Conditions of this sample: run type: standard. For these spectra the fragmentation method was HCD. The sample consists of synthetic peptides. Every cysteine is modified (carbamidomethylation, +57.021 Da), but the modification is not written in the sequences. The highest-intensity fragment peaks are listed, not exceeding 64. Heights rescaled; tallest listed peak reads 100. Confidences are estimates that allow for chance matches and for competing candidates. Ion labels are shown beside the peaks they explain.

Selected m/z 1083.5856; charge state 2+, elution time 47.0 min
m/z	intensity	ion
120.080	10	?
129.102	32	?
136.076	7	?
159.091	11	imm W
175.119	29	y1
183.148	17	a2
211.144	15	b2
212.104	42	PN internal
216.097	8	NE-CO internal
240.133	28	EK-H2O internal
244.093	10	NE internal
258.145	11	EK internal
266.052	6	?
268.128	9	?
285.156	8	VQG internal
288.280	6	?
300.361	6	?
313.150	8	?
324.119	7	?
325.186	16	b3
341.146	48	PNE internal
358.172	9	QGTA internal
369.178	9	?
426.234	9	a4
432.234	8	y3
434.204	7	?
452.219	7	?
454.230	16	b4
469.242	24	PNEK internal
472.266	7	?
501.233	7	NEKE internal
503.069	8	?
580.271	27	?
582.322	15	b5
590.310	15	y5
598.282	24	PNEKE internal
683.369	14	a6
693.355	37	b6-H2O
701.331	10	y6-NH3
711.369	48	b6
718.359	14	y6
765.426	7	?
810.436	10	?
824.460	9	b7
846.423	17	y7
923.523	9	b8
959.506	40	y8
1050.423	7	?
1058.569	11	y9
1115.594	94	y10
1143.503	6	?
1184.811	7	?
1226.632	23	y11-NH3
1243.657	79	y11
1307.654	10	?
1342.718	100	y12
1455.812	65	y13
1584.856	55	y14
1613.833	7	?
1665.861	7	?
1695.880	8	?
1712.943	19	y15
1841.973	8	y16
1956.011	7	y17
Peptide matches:
- LPNEKEIVQGVLQQGTAWR	99%
Modified residues: none; Formula: C96H156N28O29; Monoisotopic mass: 2165.1593 Da; Share of listed intensity explained: 82%